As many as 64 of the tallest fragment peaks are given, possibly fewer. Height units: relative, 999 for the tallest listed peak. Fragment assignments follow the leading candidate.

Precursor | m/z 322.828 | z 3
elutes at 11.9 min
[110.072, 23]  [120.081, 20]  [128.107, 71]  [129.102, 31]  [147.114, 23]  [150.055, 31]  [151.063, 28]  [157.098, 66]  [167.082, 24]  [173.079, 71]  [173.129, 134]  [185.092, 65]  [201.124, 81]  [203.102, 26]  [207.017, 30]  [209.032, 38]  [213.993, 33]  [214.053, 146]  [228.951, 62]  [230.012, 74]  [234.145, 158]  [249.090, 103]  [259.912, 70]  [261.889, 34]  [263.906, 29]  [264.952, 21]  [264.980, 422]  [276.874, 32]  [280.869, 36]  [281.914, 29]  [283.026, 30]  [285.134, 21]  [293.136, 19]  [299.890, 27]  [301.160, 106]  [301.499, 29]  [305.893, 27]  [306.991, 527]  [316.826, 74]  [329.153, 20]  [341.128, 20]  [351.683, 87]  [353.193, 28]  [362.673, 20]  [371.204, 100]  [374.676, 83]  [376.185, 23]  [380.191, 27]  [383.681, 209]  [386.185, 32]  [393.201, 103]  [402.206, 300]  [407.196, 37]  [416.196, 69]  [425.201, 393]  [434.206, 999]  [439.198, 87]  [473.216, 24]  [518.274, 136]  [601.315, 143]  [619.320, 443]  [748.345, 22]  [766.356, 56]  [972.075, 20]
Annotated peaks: 110.072: immonium H, 120.081: immonium F, 129.102: y1-18, 147.114: y1, 173.129: a2, 201.124: b2, 234.145: y2, 249.090: internal TM(+15.99), 285.134: internal FH, 301.160: y5-18(2+), 301.499: parent-64(3+), 316.826: parent-18(3+), 351.683: y6-64(2+), 353.193: y3-18, 371.204: y3, 374.676: y6-18(2+), 383.681: y6(2+), 386.185: internal TFH, 402.206: y7-64(2+), 425.201: y7-18(2+), 434.206: y7(2+), 473.216: internal TFHS, 518.274: y4, 601.315: y5-18, 619.320: y5, 748.345: y6-18, 766.356: y6
Proposed peptides:
- VTM(+15.99)TFHSK: 0.99
Modifications: oxidation on M3 | Formula: C42H67N11O13S | Calculated mass: 965.4641 Da | Cleavages seen: 7 of 7 | Precursor neutral mass: 965.462 Da | Residues the ladder does not order: none

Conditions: Sample source (organism): Homo sapiens. Proteolysis was carried out with trypsin. Fragmentation: HCD.